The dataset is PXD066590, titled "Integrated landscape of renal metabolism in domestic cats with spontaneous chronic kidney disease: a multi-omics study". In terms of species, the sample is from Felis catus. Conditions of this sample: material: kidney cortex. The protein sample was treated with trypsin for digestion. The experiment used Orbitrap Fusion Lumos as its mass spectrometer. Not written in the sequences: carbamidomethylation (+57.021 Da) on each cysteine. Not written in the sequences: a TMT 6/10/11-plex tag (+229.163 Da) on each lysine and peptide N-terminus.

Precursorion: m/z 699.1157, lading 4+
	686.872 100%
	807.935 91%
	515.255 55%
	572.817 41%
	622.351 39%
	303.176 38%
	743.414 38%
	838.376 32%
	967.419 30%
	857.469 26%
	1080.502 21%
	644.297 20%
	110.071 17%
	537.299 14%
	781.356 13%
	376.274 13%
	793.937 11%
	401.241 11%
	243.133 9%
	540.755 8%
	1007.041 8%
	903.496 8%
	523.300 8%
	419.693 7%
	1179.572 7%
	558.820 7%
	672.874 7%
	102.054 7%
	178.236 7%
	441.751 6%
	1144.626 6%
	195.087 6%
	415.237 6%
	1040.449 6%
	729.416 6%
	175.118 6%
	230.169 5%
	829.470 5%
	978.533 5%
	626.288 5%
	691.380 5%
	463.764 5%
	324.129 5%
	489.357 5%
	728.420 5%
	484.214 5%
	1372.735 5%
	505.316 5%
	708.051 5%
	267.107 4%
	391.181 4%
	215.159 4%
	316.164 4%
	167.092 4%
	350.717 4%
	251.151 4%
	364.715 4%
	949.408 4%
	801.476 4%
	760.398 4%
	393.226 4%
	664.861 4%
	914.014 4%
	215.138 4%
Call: RDVQTPFAVELEVLEGHEPDAGR
P(correct): 99%
Mods: only the fixed ones; Elemental formula: C119[13C]4H194N33[15N]O40; Monoisotopic mass: 2792.4296 Da; Intensity explained: 86%; Backbone bonds with an ion: 18 of 22; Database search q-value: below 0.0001; Source protein: Acyl-CoA thioesterase 2 (LOC101092274, A0ABI8A1C5); Location: 134-156; Taxon: Felis catus; Measured neutral mass: 2792.434 Da; Order not shown by the fragments: R1-D2, V3-Q4, P19-D20, A21-G22
Marked peaks: b10^2+ (686.872), b12^2+ (807.935), y5 (515.255), b8^2+ (572.817), b9^2+ (622.351), y3 (303.176), b11^2+ (743.414), y8 (838.376), y9 (967.419), b13^2+ (857.469), y10 (1080.502), y6 (644.297), immonium H (110.071), b7^2+ (537.299), y7 (781.356), internal-EL (243.133), y10^2+ (540.755), b16^2+ (1007.041), y8^2+ (419.693), y11 (1179.572), immonium E (102.054), b8 (1144.626), internal-GH (195.087), b5^2+ (415.237), y1 (175.118), tag ion (230.169), b5 (829.470), b15^2+ (978.533), y6-18 (626.288), b6^2+ (463.764), internal-EGH (324.129), b4 (728.420), y9^2+ (484.214), b10 (1372.735), internal-HE (267.107), y7^2+ (391.181), internal-PFA (316.164), internal-GH-28 (167.092), b2^2+ (251.151), b4^2+ (364.715), y9-18 (949.408), a5 (801.476), b18^3+ (760.398), b14^2+ (914.014), internal-EL-28 (215.138)